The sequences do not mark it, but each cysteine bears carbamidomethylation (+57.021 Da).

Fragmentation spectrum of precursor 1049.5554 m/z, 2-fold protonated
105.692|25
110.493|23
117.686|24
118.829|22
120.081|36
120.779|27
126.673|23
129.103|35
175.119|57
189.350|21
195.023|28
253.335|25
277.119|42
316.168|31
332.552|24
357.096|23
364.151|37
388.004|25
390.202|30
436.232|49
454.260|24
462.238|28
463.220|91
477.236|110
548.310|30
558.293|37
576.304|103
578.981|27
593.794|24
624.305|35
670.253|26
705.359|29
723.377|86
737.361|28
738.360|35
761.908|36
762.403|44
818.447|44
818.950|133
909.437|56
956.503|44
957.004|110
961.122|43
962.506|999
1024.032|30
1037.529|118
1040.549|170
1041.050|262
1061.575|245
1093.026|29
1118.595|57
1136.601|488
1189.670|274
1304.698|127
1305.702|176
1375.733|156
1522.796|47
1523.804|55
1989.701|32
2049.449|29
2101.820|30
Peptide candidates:
1. VSFELFADKVPKTAENFR | almost certain, 99%
Molecular formula: C97H148N24O28
Error: +3.2 ppm
Cleavages seen: 11 of 17
Species: Homo sapiens
Neutral mass: 2097.096 Da
Order not shown by the fragments: V1-S2, F3-E4, P11-K12, T13-E15, N16-F17
Identified fragments: 120.081 = imm. F, 175.119 = y1, 277.119 = FE internal, 316.168 = b3-H2O, 364.151 = SFE internal, 390.202 = FEL internal, 436.232 = y3, 462.238 = FADK internal, 463.220 = b4, 477.236 = SFEL internal, 548.310 = a5, 558.293 = b5-H2O, 576.304 = b5, 705.359 = b6-H2O, 723.377 = b6, 737.361 = y6, 761.908 = y13(2+), 762.403 = y13(2+) M+1, 818.447 = y14(2+), 909.437 = b8, 956.503 = y16(2+), 962.506 = y8, 1037.529 = b9, 1040.549 = precursor-H2O(2+), 1041.050 = precursor-NH3(2+), 1061.575 = y9, 1118.595 = b10-H2O, 1136.601 = b10, 1189.670 = y10, 1304.698 = y11, 1305.702 = y11 M+1, 1375.733 = y12, 1522.796 = y13, 1523.804 = y13 M+1

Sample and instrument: The sample was sourced from Homo sapiens. Recorded for this sample: strain: K562; material: cytoplasmic fraction; extract: total protein; method: nanoLC-MS/MS Q Exactive Plus, data-dependent; fraction: unfractionated. Cleaved with trypsin. The fragmentation method was HCD.